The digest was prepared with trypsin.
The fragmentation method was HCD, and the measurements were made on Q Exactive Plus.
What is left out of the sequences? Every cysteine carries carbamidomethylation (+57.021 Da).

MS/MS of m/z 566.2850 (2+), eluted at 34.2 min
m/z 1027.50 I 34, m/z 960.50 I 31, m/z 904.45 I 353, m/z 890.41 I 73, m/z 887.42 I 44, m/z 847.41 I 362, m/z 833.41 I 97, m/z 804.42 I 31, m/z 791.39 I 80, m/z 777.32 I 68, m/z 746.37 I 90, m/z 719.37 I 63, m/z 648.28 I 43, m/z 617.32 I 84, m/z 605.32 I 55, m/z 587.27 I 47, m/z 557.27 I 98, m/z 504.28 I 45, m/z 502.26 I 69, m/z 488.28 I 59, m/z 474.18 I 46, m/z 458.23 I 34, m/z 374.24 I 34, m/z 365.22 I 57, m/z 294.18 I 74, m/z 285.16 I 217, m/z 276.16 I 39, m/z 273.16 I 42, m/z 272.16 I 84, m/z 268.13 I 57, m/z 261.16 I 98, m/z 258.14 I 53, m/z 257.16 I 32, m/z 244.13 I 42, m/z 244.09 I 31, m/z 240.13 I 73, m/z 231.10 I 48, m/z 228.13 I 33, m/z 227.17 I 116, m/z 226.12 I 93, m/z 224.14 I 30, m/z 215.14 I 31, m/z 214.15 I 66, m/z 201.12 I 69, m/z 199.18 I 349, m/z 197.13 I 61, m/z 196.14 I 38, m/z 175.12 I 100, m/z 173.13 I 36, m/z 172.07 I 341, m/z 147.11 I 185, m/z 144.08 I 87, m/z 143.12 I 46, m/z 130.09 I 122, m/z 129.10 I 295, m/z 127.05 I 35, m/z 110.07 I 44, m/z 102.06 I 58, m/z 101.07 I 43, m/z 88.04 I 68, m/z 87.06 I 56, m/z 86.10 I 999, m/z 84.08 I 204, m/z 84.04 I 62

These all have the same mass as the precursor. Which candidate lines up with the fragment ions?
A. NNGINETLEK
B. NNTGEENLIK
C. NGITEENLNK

Candidate C, NGITEENLNK. A count of matched b and y ions gives 2 for A, 1 for B and 10 for C.

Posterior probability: 99%
Annotation: immonium L/I at 86.10, y7 at 847.41, b2 at 172.07, y1-H2O at 129.10, b3 at 285.16, immonium K-NH3 at 84.08, y1 at 147.11, y1-NH3 at 130.09, precursor-H2O 2+ at 557.27, y2 at 261.16, y6 at 746.37, a2 at 144.08, y5 at 617.32, immonium E-H2O at 84.04, internal IT-H2O at 197.13, y4 at 488.28, immonium E at 102.06, b3-NH3 at 268.13, a1 at 87.06, internal TE at 231.10, internal TEEN at 474.18, y2-NH3 at 244.13, y3 at 374.24, internal NL at 228.13, a3 at 257.16, y8 at 960.50, internal EN at 244.09, internal IT at 215.14